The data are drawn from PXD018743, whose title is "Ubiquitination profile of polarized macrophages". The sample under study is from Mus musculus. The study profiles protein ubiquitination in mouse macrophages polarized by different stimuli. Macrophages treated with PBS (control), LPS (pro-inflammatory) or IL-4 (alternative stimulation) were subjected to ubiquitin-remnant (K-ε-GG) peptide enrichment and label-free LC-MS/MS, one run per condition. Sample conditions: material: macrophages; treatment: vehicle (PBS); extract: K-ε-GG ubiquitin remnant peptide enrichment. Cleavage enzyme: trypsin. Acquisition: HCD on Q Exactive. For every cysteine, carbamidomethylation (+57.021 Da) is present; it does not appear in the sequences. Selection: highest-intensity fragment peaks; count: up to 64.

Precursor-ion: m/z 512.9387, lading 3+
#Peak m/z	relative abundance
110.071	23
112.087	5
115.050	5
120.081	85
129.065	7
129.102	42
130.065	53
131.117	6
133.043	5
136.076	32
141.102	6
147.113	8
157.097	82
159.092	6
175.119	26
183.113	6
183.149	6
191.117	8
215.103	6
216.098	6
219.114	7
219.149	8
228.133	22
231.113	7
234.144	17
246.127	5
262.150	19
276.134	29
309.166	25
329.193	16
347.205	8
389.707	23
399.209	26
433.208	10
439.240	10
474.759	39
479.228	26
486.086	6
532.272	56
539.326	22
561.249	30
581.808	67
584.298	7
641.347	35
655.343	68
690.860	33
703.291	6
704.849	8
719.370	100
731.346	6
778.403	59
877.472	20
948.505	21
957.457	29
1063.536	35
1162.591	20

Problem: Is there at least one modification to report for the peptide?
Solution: Yes, the peptide carries a diglycine remnant of ubiquitin on K10.

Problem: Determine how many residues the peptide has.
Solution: Length: 13 residues.

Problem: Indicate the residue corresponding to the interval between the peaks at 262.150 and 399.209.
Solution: The distance between the peaks is 137.059, which fits the residue mass of histidine (H), 137.059.

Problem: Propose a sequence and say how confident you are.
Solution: VGAFVDAVHK[+114.0429]HSR
Chance of being right: 99%
Could also be: none

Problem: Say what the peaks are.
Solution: 110.07 H immonium; 112.09 R-NH3 immonium; 120.08 F immonium; 129.07 int. GA; 129.10 a2; 157.10 b2; 175.12 y1; 191.12 int. AF-CO; 215.10 int. VD; 219.11 int. AF; 228.13 b3; 262.15 y2; 276.13 int. GAF; 389.71 y5++; 399.21 y3; 433.21 int. AFVD; 439.24 y6++; 474.76 y7++; 532.27 y8++; 581.81 y9++; 641.35 y4; 655.34 y10++; 690.86 y11++; 719.37 y12++; 778.40 y5; 877.47 y6; 948.51 y7; 1063.54 y8

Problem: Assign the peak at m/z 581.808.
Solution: The peak at m/z 581.808 is assigned to y9++, which represents the last 9 residues (VDAVHKHSR), charge 2+.